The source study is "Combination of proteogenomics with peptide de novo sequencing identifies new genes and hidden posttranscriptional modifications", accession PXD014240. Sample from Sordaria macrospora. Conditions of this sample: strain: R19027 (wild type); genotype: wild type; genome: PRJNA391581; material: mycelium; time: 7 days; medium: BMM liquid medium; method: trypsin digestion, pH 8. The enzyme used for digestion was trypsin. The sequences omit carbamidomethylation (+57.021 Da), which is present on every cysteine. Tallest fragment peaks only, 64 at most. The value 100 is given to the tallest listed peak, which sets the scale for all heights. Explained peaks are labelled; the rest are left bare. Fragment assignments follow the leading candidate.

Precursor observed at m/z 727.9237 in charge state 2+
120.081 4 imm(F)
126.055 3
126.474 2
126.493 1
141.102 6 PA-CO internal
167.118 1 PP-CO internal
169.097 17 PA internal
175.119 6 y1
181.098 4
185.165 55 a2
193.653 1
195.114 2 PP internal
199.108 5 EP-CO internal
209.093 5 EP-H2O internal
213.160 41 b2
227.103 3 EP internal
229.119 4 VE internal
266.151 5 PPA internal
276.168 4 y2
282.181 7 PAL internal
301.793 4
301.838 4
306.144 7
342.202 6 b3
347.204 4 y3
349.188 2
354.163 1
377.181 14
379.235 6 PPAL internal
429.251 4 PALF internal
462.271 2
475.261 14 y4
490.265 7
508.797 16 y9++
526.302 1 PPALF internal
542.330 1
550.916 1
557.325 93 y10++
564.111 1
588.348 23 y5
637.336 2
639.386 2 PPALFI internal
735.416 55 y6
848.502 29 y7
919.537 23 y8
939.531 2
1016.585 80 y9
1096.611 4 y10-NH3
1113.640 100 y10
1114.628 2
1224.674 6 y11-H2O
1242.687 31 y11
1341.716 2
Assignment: IVEPPALFIQATR (0.99)
Modifications: none; Precursor mass error: +2.4 ppm; Bond coverage: 11 of 12; Source protein: AB hydrolase-1 domain-containing protein (SMACR_06471, A0A8S8ZKK3)